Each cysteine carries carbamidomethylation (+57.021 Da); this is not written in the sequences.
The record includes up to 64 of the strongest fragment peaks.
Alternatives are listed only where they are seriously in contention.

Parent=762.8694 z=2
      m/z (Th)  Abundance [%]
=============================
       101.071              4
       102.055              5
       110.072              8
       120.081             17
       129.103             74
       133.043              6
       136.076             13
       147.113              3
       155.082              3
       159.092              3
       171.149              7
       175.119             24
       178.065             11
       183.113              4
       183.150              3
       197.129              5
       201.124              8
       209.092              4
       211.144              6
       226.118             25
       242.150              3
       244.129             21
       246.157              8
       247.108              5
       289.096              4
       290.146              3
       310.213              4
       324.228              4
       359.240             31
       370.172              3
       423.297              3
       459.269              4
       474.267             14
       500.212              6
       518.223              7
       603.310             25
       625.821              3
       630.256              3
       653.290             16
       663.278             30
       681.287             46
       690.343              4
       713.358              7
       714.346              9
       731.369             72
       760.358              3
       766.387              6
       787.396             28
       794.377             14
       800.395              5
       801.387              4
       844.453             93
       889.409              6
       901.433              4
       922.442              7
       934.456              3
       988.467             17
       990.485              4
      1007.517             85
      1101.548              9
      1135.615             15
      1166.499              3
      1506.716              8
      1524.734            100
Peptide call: [-17.0265]-QYDKYIQEDLAR
Certainty: 0.99
Modifications: cyclisation to pyroglutamate on the N-terminus
Theoretical neutral mass: 1523.7256 Da
Matched intensity: 68%
Backbone bonds with an ion: 10 of 11
Protein match: Calpain, putative cysteine peptidase, Clan CA, family C2, putative (TB927.1.2120, Q4GZ09)
Location: 186-197
Taxon: Trypanosoma brucei
Assignments:
parent 1524.734
y7 844.453
y8 1007.517
y6 731.369
b5 681.287
y3 359.240
b5-H2O 663.278
y5 603.310
y1 175.119
int. DK 244.129
a5 653.290
y9 1135.615
b6 794.377
y4 474.267
immonium Y 136.076
y6-NH3 714.346
y2 246.157
b4 518.223
y6-H2O 713.358
b4-H2O 500.212
a2 247.108
immonium E 102.055
y8-NH3 990.485
immonium Q 101.071
y10 2+ 625.821
int. IQ 242.150
b9 1166.499

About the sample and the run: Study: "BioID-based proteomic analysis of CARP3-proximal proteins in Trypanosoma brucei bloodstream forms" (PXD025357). The biological material was derived from Trypanosoma brucei. Sample conditions: material: cells; time: bloodstream form. Digestion was done with trypsin. What were the spectra measured on? Q Exactive. Charge deconvolution was applied to those fragments whose charge was readable.